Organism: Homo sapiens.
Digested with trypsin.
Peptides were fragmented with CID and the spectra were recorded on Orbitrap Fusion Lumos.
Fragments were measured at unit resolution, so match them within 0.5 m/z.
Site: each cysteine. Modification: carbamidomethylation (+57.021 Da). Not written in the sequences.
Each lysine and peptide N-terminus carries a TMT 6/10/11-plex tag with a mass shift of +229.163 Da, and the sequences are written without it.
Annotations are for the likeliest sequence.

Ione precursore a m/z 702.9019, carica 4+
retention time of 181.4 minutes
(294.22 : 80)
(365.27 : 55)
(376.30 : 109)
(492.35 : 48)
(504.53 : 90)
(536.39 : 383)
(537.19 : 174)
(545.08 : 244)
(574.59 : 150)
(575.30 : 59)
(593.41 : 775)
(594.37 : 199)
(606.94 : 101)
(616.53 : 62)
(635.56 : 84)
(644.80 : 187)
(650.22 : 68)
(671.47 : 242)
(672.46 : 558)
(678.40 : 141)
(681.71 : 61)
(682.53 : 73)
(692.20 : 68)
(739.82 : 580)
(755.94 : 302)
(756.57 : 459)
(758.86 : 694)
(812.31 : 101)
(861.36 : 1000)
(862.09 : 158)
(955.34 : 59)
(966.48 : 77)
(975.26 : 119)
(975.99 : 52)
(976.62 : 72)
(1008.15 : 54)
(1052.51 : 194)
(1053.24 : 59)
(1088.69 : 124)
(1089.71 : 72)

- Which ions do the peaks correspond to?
  376.30 (y1) | 536.39 (y2) | 593.41 (y3) | 1088.69 (y8) | 545.08 (y8(2+)) | 650.22 (y10(2+)) | 635.56 (b9(2+)) | 692.20 (b10(2+)) | 755.94 (b11(2+)) | 504.53 (b11(3+)) | 861.36 (b13(2+)) | 574.59 (b13(3+)) | 606.94 (b14(3+)) | 966.48 (b15(2+)) | 644.80 (b15(3+)) | 678.40 (b16(3+)) | 1052.51 (b17(2+)) | 739.82 (b18(3+)) | 758.86 (b19(3+)) | 575.30 (y3-18) | 537.19 (y2 isotope) | 594.37 (y3 isotope) | 1089.71 (y8 isotope)

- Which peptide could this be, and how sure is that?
  1. HPPHTELLDLQPLPITALGCK	99%

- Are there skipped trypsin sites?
  Missed sites: 0.

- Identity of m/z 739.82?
  The signal at m/z 739.82 is annotated b18(3+): the first 18 residues (HPPHTELLDLQPLPITAL), charge 3+.